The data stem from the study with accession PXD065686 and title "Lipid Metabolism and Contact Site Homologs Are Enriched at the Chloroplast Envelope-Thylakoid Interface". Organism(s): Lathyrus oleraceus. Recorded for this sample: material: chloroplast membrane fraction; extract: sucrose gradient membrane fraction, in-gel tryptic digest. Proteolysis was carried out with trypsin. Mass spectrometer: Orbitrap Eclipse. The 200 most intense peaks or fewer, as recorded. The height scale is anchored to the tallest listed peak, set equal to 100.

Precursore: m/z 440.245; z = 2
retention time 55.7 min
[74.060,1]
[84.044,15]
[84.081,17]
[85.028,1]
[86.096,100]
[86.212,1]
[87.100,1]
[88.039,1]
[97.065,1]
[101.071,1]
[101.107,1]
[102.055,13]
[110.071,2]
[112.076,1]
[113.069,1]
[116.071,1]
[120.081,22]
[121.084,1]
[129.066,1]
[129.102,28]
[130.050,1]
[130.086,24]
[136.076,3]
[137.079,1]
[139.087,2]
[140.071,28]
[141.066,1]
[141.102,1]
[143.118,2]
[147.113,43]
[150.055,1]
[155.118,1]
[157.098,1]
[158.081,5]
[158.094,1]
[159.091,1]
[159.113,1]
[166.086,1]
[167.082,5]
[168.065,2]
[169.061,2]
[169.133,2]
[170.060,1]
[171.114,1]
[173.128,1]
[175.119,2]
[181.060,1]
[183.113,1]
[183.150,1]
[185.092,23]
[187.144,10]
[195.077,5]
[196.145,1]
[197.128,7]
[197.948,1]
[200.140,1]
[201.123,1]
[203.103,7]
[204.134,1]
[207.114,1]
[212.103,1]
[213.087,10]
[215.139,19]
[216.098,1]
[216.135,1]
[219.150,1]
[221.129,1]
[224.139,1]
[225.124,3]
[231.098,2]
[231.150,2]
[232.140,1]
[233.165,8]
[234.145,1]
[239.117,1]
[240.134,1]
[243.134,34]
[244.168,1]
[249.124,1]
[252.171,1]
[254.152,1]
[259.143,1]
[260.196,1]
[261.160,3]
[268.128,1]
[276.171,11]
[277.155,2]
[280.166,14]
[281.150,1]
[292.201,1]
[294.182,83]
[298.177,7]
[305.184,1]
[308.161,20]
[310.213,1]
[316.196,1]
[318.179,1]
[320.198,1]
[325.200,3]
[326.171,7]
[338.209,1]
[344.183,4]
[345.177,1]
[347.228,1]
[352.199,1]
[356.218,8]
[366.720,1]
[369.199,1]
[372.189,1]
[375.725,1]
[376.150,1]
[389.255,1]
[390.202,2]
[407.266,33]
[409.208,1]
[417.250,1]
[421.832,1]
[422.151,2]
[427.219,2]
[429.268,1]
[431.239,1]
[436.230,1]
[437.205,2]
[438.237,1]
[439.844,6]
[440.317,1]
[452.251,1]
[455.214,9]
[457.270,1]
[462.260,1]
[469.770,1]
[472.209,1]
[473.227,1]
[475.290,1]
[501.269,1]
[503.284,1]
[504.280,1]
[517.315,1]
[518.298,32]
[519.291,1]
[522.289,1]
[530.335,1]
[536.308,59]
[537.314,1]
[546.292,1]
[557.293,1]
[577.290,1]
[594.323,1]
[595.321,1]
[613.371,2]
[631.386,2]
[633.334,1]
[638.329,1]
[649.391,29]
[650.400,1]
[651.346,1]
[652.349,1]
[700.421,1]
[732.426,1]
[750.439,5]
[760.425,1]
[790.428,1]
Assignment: ETIEIFK
Estimated confidence: confident
Modified residues: none
Chemical formula: C41H66N8O13
Protein: Zinc metalloprotease egy2 (KIW84_021136, A0A9D4YCN1)
Residues: 144-150
Taxon: Pisum sativum
Fragment assignments: 74.060 = imm(T), 84.044 = imm(E-H2O), 84.081 = imm(K-NH3), 86.096 = imm(L/I), 87.100 = imm(L/I) 13C, 101.107 = imm(K), 102.055 = a1, 120.081 = imm(F), 121.084 = imm(F) 13C, 129.102 = y1-H2O, 130.086 = y1-NH3, 147.113 = y1, 187.144 = int TI-CO, 197.128 = int TI-H2O, 203.103 = a2, 213.087 = b2-H2O, 215.139 = int TI, 225.124 = int IE-H2O, 231.098 = b2, 233.165 = int IF-CO, 243.134 = int IE, 261.160 = int IF, 276.171 = y2-H2O, 277.155 = y2-NH3, 294.182 = y2, 316.196 = y5-H2O^2+, 325.200 = y5^2+, 326.171 = b3-H2O, 338.209 = int IEI-H2O, 344.183 = b3, 356.218 = int IEI, 366.720 = y6-H2O^2+, 372.189 = int EIF-H2O, 375.725 = y6^2+, 389.255 = y3-H2O, 390.202 = int EIF, 407.266 = y3, 431.239 = precursor-H2O^2+, 455.214 = b4-H2O, 473.227 = b4, 503.284 = int IEIF, 518.298 = y4-H2O, 536.308 = y4, 537.314 = y4 13C, 631.386 = y5-H2O, 649.391 = y5, 650.400 = y5 13C, 732.426 = y6-H2O, 750.439 = y6